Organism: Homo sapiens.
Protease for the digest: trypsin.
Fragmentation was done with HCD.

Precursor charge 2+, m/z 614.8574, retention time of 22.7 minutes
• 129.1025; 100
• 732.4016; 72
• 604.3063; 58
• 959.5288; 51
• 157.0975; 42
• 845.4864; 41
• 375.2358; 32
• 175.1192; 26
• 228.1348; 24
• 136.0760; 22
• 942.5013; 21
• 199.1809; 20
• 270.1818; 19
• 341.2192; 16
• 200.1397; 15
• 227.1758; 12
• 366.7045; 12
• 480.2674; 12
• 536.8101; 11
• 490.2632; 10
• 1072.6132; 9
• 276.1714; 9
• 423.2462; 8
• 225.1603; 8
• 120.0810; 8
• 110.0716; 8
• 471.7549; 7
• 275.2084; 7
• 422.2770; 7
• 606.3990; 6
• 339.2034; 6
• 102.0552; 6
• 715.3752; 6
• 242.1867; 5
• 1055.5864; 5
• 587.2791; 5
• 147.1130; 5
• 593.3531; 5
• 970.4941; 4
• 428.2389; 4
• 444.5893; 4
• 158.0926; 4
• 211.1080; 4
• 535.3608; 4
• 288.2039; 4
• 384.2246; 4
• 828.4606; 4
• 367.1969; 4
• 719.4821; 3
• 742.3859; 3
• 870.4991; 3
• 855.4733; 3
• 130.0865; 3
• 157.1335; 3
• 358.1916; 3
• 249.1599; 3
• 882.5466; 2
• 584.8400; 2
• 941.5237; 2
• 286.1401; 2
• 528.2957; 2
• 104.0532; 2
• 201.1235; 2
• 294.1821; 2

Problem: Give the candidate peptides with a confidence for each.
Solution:
1. [Carbamyl]-LLNLKNDSLR [99%]

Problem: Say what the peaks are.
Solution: 175.1192 [y(1)] | 288.2039 [y(2)] | 375.2358 [y(3)] | 490.2632 [y(4)] | 604.3063 [y(5)] | 732.4016 [y(6)] | 366.7045 [y(6)++] | 845.4864 [y(7)] | 423.2462 [y(7)++] | 959.5288 [y(8)] | 480.2674 [y(8)++] | 1072.6132 [y(9)] | 536.8101 [y(9)++] | 157.0975 [b(1)] | 270.1818 [b(2)] | 384.2246 [b(3)] | 158.0926 [y(1)-NH3] | 587.2791 [y(5)-NH3] | 715.3752 [y(6)-NH3] | 358.1916 [y(6)-NH3++] | 828.4606 [y(7)-NH3] | 942.5013 [y(8)-NH3] | 471.7549 [y(8)-NH3++] | 1055.5864 [y(9)-NH3] | 528.2957 [y(9)-NH3++] | 367.1969 [b(3)-NH3] | 129.1025 [a(1)] | 242.1867 [a(2)] | 200.1397 [internal-LN-CO] | 201.1235 [internal-SL] | 228.1348 [internal-LN] | 341.2192 [internal-LNL]

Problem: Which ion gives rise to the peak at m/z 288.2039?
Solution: The identity of the m/z 288.2039 peak is y(2): the last 2 residues (LR), charge 1+.